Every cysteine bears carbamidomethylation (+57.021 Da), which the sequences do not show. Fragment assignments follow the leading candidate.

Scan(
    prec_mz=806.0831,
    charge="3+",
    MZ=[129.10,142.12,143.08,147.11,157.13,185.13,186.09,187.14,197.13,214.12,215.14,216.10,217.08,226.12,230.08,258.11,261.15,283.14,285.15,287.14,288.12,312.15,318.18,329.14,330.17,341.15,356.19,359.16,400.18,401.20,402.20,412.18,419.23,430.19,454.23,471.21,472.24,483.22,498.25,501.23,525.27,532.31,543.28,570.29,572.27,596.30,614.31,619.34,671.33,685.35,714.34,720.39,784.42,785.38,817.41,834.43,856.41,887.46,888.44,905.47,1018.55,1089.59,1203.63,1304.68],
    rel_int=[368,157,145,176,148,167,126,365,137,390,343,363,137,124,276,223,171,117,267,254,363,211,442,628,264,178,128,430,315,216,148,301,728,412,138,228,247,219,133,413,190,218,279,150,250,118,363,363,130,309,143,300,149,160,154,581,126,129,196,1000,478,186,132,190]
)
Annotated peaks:
  147.11 y1 +K
  261.15 y2 +N
  318.18 y3 +G
  419.23 y4 +T
  532.31 y5 +L
  619.34 y6 +S
  720.39 y7 +T
  834.43 y8 +N
  905.47 y9 +A
  1018.55 y10 +L
  1089.59 y11 +A
  1203.63 y12 +N
  1304.68 y13 +T
  215.14 b2 +IT
  330.17 b3 +D
  401.20 b4 +A
  472.24 b5 +A
  543.28 b6 +A
  614.31 b7 +A
  685.35 b8 +A
  784.42 b9 +V
  129.10 y1-H2O
  402.20 y4-NH3
  817.41 y8-NH3
  887.46 y9-H2O
  888.44 y9-NH3
  197.13 b2-H2O
  312.15 b3-H2O
  454.23 b5-H2O
  525.27 b6-H2O
  596.30 b7-H2O
  187.14 a2
  143.08 internal-AA
  157.13 internal-AL-CO
  185.13 internal-AL
  186.09 internal-NA
  214.12 internal-VN
  216.10 internal-TN
  217.08 internal-TD
  230.08 internal-ND
  258.11 internal-DAA
  285.15 internal-AVN
  287.14 internal-TNA
  288.12 internal-TDA
  329.14 internal-VND
  356.19 internal-AAVN
  359.16 internal-TDAA
  400.18 internal-AVND
  430.19 internal-NDVT
Ranking:
1. ITDAAAAAVNDVTNALANTSLTGNK | 0.99
Modified residues: none; Formula: C100H170N30O39; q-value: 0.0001; Protein match: Grp1p (NCU07735, Q7S8Q6); Measured neutral mass: 2415.227 Da; Order not fixed by the main ion series: I1-T2, N10-V12

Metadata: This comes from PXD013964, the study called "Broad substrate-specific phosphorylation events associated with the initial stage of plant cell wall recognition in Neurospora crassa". Origin (species): Neurospora crassa. Sample conditions: strain: FGSC 2489; genotype: wild type; medium: Vogel's salts, pre-grown on 2% sucrose; treatment: glucomannodextrins; dose: 2 mM; time: 2 minute. Enzymatic digestion was performed using trypsin. Data acquired on Q Exactive.